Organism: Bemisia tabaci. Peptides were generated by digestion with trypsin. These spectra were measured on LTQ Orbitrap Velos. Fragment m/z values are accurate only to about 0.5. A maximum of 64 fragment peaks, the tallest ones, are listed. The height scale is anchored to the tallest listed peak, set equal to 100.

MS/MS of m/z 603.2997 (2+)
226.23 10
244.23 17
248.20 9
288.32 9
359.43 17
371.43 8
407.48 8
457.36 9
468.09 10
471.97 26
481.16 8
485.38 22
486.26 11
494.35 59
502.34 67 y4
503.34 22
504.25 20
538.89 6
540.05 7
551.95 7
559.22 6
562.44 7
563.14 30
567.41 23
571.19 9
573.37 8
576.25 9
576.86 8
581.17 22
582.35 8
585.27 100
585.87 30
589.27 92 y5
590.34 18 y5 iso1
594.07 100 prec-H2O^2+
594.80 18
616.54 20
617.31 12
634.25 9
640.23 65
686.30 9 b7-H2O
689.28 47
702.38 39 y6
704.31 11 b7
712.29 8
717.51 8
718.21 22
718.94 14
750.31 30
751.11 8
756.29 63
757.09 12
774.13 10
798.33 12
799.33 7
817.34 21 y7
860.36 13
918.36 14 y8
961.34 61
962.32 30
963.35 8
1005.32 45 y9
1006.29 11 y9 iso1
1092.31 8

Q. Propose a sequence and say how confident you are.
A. LSSTDISPEEK
P(correct): 0.99
Alternatives: n/a

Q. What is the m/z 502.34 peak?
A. At m/z 502.34: y4, corresponding to the last 4 residues (PEEK), charge 1+.

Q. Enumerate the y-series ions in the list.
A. y4, y5, y6, y7, y8 and y9.

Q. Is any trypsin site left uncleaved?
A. No missed sites.

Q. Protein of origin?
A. Acetyl CoA carboxylase (A0A6B9I924), residues 2310 to 2320 (not unique: other genes encoding it, 3).